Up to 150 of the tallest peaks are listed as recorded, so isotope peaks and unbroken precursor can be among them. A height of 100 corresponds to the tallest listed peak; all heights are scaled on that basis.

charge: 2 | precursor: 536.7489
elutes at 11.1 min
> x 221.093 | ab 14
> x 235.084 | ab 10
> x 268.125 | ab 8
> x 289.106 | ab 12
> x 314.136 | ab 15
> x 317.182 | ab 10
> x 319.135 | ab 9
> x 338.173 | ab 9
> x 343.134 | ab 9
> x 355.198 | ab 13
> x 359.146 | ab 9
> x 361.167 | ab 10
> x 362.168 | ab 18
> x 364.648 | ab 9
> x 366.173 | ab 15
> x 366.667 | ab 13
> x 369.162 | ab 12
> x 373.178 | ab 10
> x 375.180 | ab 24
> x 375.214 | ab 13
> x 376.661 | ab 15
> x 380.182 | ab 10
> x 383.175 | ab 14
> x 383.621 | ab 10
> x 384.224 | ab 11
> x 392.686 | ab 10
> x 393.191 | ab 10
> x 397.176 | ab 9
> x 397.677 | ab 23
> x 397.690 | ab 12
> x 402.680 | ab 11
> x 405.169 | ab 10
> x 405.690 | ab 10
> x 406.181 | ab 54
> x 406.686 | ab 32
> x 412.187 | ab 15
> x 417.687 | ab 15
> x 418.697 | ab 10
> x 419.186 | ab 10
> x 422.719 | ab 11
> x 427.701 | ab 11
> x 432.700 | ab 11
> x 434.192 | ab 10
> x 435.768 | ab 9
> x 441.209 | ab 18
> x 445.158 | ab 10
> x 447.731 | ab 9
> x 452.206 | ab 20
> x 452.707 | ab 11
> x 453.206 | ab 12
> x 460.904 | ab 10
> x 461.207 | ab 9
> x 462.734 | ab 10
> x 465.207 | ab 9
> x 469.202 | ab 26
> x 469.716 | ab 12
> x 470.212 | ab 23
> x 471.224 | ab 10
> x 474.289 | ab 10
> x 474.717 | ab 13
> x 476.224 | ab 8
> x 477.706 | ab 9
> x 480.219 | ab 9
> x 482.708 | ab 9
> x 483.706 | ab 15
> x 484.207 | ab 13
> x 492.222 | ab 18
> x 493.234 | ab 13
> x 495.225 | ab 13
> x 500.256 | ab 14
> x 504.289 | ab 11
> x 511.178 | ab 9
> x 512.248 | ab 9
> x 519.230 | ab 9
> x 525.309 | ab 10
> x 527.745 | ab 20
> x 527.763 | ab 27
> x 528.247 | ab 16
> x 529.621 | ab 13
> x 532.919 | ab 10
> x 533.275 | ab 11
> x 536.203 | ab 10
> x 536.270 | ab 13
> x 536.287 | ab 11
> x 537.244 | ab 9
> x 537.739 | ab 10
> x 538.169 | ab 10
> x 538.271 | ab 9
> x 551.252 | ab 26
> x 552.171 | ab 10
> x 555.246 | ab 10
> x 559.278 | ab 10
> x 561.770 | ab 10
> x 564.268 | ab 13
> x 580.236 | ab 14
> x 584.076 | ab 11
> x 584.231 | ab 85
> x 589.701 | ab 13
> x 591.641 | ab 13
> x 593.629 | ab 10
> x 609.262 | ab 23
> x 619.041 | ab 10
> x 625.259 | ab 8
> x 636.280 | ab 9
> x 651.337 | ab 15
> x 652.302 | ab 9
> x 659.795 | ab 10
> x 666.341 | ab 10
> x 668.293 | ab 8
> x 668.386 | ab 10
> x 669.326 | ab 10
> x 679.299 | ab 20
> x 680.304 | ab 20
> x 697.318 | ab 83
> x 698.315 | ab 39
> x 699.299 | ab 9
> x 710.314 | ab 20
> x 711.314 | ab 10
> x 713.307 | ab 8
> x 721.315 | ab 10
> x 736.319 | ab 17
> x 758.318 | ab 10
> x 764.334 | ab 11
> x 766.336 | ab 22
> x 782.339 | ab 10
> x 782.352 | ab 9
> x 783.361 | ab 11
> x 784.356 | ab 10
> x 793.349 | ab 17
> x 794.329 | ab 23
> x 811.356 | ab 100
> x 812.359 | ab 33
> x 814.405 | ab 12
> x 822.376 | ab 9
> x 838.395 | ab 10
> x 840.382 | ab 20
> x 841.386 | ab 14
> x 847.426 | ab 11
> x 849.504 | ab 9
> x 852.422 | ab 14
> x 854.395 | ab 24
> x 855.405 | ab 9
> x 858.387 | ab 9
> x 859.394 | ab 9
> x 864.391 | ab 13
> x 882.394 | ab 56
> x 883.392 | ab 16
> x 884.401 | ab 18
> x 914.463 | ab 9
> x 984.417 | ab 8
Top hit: TTEHDLNATA
How sure: 99%
Modifications: none
Calculated mass: 1071.4833 Da
Precursor error: -0.0 ppm
Cleavages seen: 6 of 9
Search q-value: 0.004
Organism: Cicer arietinum
Observed mass: 1071.483 Da
Peak identities:
314.136  b3-H2O
362.168  y7-H2O 2+
397.176  b7-H2O 2+
406.181  b7 2+
406.686  b7 2+ M+1
432.700  b8-H2O 2+
441.209  a4
469.202  b4
477.706  y9-NH3 2+
480.219  int(HDLN)
483.706  b9-NH3 2+
484.207  b9-NH3 2+ M+1
492.222  b9 2+
527.745  precursor-H2O 2+
528.247  precursor-H2O 2+ M+1
584.231  b5
679.299  b6-H2O
697.318  b6
698.315  b6 M+1
783.361  a7
793.349  b7-H2O
794.329  b7-NH3
811.356  b7
812.359  b7 M+1
854.395  a8
855.405  a8 M+1
864.391  b8-H2O
882.394  b8
883.392  b8 M+1

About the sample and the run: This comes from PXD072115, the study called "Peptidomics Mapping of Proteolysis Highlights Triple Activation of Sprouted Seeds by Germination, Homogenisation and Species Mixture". These spectra were measured on timsTOF Pro.